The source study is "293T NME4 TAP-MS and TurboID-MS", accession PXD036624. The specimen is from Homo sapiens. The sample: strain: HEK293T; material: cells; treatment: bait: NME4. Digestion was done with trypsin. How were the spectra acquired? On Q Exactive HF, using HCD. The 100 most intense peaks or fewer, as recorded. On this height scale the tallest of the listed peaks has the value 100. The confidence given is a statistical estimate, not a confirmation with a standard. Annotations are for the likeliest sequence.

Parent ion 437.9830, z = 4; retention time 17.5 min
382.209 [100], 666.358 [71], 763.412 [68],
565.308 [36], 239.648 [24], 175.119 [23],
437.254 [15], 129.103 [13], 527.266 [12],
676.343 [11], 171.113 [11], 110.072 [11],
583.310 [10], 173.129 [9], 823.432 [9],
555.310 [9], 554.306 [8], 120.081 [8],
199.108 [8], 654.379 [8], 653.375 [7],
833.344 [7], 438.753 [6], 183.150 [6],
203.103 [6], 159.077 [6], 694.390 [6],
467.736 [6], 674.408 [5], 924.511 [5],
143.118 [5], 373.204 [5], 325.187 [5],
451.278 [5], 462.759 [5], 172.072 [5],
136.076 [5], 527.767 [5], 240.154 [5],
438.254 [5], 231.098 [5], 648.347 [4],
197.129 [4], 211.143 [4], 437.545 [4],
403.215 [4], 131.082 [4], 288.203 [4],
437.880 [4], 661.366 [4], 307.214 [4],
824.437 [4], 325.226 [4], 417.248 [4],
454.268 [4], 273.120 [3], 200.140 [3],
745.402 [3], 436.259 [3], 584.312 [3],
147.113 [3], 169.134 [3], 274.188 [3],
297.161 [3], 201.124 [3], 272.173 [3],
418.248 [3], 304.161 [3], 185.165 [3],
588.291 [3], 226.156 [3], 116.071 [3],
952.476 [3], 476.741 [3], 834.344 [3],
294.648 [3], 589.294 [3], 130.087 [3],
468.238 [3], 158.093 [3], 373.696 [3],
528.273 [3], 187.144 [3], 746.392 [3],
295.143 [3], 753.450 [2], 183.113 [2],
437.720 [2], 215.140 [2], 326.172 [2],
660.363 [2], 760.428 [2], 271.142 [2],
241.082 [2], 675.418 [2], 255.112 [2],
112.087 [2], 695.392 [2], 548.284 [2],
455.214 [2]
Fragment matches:
175.119: y1
274.188: y2
694.390: y5
823.432: y6
952.476: y7
476.741: y7^2
527.266: y8^2
226.156: b2
325.226: b3
454.268: b4
583.310: b5
158.093: y1-NH3
403.215: y6-H2O^2
467.736: y7-H2O^2
307.214: b3-H2O
436.259: b4-H2O
112.087: imm(R-NH3)
136.076: imm(Y)
468.238: y7-H2O^2 13C
527.767: y8^2 13C
528.273: y8^2 13C2
584.312: b5 13C
695.392: y5 13C
824.437: y6 13C
Suggested sequence: KPVEELTEEEKYVR, probability 99%
PTMs: none; Calculated monoisotopic mass: 1747.8992 Da; Precursor error: +2.1 ppm; Matched intensity: 17%; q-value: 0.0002; From protein: Small ribosomal subunit protein uS7m (MRPS7, Q9Y2R9); Position in protein: 53-66; Species: Homo sapiens; Measured neutral mass: 1747.903 Da; Order taken from the database: K1-P2, E10-Y12
Probable second peptide in the scan: TGNLGNVVHIER [z=3] - b2 159.077, b3 273.120, y2 304.161, y3 417.248, y4 554.306, y5 653.375